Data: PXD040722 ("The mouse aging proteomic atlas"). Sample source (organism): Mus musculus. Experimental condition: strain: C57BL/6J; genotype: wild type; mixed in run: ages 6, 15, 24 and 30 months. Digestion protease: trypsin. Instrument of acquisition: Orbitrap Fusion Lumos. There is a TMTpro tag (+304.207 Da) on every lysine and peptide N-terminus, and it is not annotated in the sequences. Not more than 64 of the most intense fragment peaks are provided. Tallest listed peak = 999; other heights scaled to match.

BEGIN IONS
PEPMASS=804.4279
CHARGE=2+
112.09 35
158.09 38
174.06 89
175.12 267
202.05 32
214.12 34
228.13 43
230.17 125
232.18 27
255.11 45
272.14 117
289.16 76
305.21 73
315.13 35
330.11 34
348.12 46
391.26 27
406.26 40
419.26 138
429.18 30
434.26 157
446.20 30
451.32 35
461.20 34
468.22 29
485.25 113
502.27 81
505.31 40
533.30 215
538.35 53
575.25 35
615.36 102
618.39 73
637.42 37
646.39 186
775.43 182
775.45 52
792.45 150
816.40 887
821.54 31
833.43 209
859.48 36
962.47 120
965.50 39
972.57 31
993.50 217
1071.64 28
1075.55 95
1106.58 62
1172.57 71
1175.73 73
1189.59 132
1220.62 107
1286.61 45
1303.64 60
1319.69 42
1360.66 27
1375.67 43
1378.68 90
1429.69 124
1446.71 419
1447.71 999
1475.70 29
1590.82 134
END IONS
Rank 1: NNIEW[+31.9898]LNVNR [0.90]
Modifications: dioxidation on W5 | Bond coverage: 9 of 9 | Species: Mus musculus | Order not fixed by the main ion series: none
Assigned peaks:
- 112.09: imm. R-NH3
- 158.09: y1-NH3
- 175.12: y1
- 214.12: internal-NV
- 228.13: internal-NI
- 272.14: y2-NH3
- 289.16: y2
- 305.21: cleaved tag
- 330.11: internal-EW[+31.9898]-H2O
- 348.12: internal-EW[+31.9898]
- 391.26: a1
- 419.26: b1
- 446.20: internal-W[+31.9898]LN
- 461.20: internal-IEW[+31.9898]
- 485.25: y4-NH3
- 502.27: y4
- 505.31: a2
- 533.30: b2
- 575.25: internal-NIEW[+31.9898]
- 615.36: y5
- 618.39: a3
- 646.39: b3
- 775.43: b4
- 816.40: y6-NH3
- 833.43: y6
- 962.47: y7
- 965.50: a5
- 993.50: b5
- 1075.55: y8
- 1106.58: b6
- 1172.57: y9-NH3
- 1189.59: y9
- 1220.62: b7
- 1319.69: b8